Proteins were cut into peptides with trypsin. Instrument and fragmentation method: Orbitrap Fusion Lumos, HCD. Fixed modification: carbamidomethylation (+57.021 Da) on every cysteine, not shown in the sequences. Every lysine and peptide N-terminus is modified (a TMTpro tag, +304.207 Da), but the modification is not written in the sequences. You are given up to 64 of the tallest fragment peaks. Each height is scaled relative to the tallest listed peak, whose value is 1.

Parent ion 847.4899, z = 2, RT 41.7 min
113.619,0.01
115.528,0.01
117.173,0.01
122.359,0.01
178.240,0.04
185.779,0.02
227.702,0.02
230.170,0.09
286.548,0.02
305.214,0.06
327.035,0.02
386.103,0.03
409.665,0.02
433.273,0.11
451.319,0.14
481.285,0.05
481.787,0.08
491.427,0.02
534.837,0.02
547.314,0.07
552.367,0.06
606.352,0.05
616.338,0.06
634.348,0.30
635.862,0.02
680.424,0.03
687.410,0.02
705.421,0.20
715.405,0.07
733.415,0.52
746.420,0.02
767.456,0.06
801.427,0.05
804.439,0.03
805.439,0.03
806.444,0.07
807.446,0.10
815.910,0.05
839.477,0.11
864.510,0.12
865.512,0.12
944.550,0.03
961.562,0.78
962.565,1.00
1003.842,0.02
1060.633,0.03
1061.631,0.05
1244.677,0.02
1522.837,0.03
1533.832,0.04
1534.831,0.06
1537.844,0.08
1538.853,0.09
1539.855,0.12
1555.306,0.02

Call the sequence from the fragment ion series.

With m/z 847.4899 and charge 2+, the precursor has a neutral mass of 1692.965 Da.

Beginning at water plus a proton (19.018), read the y ions from the C-terminus:
y1 451.319: +432.301 = K(+304.21)
y2 552.367: +101.048 = T
y3 680.424: +128.057 = Q
y4 767.456: +87.032 = S
y5 864.510: +97.054 = P
y6 961.562: +97.052 = P
y7 1060.633: +99.071 = V
The whole peptide (MH+) lies 633.34 above the last y ion, matching a stretch of undetermined residues

b ladder from the N-terminus, baseline proton = 1.007:
b1 433.273: +432.266 = Q with the terminal +304.21
b2 547.314: +114.041 = N
b3 634.348: +87.034 = S
b4 733.415: +99.067 = V

The peptide that matches is QNSVPPSQTK, with a calculated mass of 1692.966 Da.

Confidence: very strong, 99%
Peaks accounted for: 305.214 whole tag | 433.273 b1 | 451.319 y1 | 481.285 y6++ | 547.314 b2 | 552.367 y2 | 606.352 a3 | 616.338 b3-H2O | 634.348 b3 | 680.424 y3 | 705.421 a4 | 715.405 b4-H2O | 733.415 b4 | 767.456 y4 | 864.510 y5 | 865.512 y5 isotope | 961.562 y6 | 1060.633 y7 | 1244.677 y9-NH3